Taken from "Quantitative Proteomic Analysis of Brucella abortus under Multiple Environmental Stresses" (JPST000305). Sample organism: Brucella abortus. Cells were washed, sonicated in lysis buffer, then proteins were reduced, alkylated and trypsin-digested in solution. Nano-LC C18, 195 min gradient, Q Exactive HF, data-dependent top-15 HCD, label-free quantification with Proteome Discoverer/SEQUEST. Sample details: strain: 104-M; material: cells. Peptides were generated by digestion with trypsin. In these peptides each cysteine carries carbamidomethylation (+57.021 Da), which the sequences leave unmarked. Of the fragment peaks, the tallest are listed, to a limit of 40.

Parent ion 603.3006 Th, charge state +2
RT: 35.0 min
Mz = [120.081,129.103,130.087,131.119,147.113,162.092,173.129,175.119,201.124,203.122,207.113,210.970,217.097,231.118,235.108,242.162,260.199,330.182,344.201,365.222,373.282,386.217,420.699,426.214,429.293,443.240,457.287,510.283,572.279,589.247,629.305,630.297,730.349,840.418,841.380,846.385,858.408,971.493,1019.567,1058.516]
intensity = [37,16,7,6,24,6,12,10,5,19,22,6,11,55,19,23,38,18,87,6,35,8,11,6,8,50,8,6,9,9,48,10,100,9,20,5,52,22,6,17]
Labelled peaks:
y1 175.119
y3 386.217
y4 443.240
y5 572.279
y6 629.305
y7 730.349
y8 858.408
y9 971.493
y10 1058.516
b2 235.108
y4-17 426.214
y8-17 841.380
y8-18^2 420.699
b2-18 217.097
b3-18 330.182
a2 207.113
internal-SL-28 173.129
internal-SL 201.124
immonium F 120.081
Assignment: FSLQTGEGPNR (99%)
Elemental formula: C51H80N16O18
Calculated monoisotopic mass: 1204.5836 Da
Precursor error: +2.5 ppm
Cleavages seen: 9 of 10
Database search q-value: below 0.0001
Protein match: Neutral zinc metallopeptidase (BruAb2_0348, Q579A5)
Position in protein: 80-90
Taxon: Brucella abortus
Precursor neutral mass: 1204.587 Da